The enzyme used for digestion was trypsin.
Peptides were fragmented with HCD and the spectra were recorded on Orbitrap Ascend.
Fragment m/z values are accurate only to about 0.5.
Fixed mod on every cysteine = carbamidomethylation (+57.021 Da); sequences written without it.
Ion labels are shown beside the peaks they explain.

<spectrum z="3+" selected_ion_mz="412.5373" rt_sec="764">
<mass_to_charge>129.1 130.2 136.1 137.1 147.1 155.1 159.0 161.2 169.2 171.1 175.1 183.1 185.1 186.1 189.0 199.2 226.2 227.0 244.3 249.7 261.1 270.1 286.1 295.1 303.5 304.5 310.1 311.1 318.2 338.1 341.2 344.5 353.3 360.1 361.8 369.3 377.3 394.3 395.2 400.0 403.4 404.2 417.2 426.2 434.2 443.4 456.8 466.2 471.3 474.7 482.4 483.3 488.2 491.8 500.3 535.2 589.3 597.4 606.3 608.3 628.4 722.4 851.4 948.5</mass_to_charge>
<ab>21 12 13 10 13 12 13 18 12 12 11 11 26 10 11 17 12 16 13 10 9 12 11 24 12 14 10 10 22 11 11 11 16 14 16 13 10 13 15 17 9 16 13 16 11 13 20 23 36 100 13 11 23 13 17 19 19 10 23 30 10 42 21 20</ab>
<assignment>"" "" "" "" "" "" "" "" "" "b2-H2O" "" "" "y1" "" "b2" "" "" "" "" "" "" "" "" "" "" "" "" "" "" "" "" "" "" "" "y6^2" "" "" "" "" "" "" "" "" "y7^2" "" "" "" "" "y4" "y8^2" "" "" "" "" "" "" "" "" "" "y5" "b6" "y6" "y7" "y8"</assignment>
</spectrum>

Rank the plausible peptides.
TSVPENHAQSR(+10), 99%

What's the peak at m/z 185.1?
m/z 185.1: y1, the last residue (R), charge 1+.

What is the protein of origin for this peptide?
Serine/arginine repetitive matrix protein 2 (SRRM2, Q9UQ35), residues 2170 to 2180.